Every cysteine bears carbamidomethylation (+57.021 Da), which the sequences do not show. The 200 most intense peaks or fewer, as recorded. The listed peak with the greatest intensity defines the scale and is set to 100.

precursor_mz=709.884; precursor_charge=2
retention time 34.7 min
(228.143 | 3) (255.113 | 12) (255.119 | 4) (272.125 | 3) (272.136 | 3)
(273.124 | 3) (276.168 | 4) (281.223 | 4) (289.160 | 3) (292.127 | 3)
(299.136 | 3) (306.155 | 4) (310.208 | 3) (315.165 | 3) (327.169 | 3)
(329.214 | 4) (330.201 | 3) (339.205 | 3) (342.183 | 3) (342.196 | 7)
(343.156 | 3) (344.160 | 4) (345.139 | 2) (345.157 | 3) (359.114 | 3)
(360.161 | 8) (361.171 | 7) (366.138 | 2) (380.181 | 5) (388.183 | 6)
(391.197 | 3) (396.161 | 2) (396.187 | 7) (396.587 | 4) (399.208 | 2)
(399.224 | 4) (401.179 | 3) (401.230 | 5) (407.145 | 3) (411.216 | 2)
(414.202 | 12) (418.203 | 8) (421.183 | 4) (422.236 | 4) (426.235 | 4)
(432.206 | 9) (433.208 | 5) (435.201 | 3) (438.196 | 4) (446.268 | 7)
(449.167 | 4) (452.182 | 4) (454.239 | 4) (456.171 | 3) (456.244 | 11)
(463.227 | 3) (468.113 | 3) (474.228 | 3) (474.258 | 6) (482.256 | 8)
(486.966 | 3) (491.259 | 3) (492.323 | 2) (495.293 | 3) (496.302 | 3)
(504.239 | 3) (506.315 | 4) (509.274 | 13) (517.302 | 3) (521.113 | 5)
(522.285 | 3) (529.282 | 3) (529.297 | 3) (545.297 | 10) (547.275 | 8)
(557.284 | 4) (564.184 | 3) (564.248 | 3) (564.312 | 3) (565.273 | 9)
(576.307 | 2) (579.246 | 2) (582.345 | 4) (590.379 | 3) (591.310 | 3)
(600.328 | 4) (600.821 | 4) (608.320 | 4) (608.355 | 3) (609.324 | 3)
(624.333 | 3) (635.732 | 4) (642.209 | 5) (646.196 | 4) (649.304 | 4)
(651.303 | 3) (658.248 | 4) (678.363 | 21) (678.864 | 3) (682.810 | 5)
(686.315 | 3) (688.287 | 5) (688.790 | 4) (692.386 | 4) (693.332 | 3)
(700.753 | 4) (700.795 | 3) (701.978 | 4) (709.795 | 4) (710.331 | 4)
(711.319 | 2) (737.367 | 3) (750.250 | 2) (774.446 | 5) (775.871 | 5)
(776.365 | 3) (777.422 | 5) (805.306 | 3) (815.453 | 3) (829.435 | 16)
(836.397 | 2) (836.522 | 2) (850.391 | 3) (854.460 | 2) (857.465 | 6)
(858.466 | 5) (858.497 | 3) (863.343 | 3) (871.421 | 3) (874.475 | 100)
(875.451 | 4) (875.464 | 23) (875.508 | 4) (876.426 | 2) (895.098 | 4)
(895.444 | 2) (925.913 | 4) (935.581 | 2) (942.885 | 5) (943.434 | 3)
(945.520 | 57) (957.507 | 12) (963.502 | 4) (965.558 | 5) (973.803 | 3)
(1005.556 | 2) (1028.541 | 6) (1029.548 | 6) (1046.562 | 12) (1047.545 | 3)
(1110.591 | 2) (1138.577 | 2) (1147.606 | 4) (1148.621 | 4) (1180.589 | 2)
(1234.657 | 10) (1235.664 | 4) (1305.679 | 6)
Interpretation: IASTTAPVIFENR
Posterior probability: 99%
Runners-up: -
Mods: none
Formula: C63H103N17O20
Monoisotopic mass: 1417.7565 Da
Explained intensity: 36%
Organism: Caulobacter vibrioides
Order not fixed by the main ion series: N12-R13
Interpreted peaks: 272.136 is y2-NH3, 289.160 is y2, 361.171 is internal ASTT, 401.179 is y3-NH3, 418.203 is y3, 456.244 is b5-H2O, 474.258 is b5, 545.297 is b6, 565.273 is y4, 624.333 is b7-H2O, 678.363 is y5, 777.422 is y6, 857.465 is y7-NH3, 858.466 is y7-NH3 isotope, 874.475 is y7, 945.520 is y8, 1028.541 is y9-H2O, 1029.548 is y9-NH3, 1046.562 is y9, 1147.606 is y10, 1234.657 is y11, 1235.664 is y11 isotope, 1305.679 is y12

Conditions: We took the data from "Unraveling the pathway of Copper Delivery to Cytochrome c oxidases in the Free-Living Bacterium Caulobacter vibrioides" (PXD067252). Organism: Caulobacter vibrioides NA1000. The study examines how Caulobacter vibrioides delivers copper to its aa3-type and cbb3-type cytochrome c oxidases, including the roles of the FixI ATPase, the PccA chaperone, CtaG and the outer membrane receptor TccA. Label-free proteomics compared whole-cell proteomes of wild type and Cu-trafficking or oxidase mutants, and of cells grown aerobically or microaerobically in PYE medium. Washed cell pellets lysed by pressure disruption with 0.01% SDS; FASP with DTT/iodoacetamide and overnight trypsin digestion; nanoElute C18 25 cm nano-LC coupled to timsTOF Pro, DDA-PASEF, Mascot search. Conditions of this sample: strain: NA1000; material: whole cells. The digest was prepared with trypsin. Data were collected on timsTOF Pro.